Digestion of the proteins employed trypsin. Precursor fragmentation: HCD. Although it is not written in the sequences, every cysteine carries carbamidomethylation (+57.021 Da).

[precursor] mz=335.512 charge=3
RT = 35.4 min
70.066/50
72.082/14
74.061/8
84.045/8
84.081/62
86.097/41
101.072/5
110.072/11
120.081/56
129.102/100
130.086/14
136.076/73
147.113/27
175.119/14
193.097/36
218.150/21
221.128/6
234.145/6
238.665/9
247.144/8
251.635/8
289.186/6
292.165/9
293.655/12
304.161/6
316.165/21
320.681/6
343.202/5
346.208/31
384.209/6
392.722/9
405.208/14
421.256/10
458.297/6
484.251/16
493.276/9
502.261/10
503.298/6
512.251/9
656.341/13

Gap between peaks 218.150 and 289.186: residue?
A difference of 71.036 is observed; it matches alanine (A), residue mass 71.037.

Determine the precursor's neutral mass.
Computed: 1003.514 Da. Method: (m/z − 1.00728) × 3.

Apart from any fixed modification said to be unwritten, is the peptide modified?
No.

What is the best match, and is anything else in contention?
GYKYFGAAK
Estimated probability: 0.99

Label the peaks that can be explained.
74.061  y1^2+
84.081  imm. K-17
120.081  imm. F
129.102  y1-18
130.086  y1-17
136.076  imm. Y
147.113  y1
193.097  a2
218.150  y2
247.144  y5^2+
289.186  y3
292.165  int YK
346.208  y4
384.209  y7-17^2+
392.722  y7^2+
493.276  y5
512.251  b4
656.341  y6